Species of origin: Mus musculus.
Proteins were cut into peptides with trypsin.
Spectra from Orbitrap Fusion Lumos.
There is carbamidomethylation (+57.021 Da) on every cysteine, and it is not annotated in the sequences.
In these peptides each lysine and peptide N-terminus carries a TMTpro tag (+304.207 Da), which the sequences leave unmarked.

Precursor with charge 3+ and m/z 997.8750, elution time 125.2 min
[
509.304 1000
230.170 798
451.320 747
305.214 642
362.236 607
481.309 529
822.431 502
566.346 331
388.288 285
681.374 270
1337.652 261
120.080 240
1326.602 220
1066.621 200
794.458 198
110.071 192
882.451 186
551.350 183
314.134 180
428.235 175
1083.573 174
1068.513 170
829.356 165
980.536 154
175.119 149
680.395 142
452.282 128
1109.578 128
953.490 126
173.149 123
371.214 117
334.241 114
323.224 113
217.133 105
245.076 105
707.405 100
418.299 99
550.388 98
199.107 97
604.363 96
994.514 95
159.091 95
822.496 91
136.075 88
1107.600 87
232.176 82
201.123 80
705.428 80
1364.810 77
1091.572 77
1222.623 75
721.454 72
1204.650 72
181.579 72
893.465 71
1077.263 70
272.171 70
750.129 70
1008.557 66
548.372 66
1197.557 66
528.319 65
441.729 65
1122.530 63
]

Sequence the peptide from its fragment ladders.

The precursor ion at m/z 997.8750 carries charge 3+, so its neutral mass is 2990.603 Da.

Reading from the C-terminal end, the y series starts at water plus a proton (19.018):
y1 451.320: +432.302 = K(+304.21)
y2 566.346: +115.026 = D
y3 681.374: +115.028 = D
y4 794.458: +113.084 = L/I
y5 980.536: +186.078 = W
y6 1109.578: +129.042 = E
Subtract the last y ion from the whole peptide (MH+): 1882.03 = an unassigned stretch

For the b series, read from the N-terminus and start from a proton (1.007):
b1 362.236: +361.229 = G with the terminal +304.21
b2 509.304: +147.068 = F
b4 707.405: +198.101 = a gap that fits P + T (order open)
b5 822.431: +115.026 = D
b6 893.465: +71.034 = A
b7 994.514: +101.049 = T
b8 1107.600: +113.086 = L/I
b9 1222.623: +115.023 = D
b10 1337.652: +115.029 = D

b 1337.652 plus y 1109.578 differs from the neutral mass plus two protons by 545.39 = a gap that fits K(+304.21) + L/I (order open)

These steps get as far as GF[198.101]DATLDD[545.39]EWLDDK, leaving the gaps open. L = Leu or Ile.

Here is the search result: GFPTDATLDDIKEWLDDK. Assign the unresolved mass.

198.101 = PT (calculated 198.100)
545.39 = IK[+304.2071] (calculated 545.386)
Peptide mass: 2990.606 Da (calculated).

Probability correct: 99%
Fragment annotation:
- Imm-F, 120.080
- Imm-W, 159.091
- int(PT), 199.107
- cleaved tag, 305.214
- int(PTD), 314.134
- a1, 334.241
- b1, 362.236
- y1, 451.320
- a2, 481.309
- b2, 509.304
- y2, 566.346
- y3, 681.374
- b4, 707.405
- y4, 794.458
- b5, 822.431
- b6, 893.465
- y5, 980.536
- b7, 994.514
- y6-18, 1091.572
- b8, 1107.600
- y6, 1109.578
- b9, 1222.623
- b10, 1337.652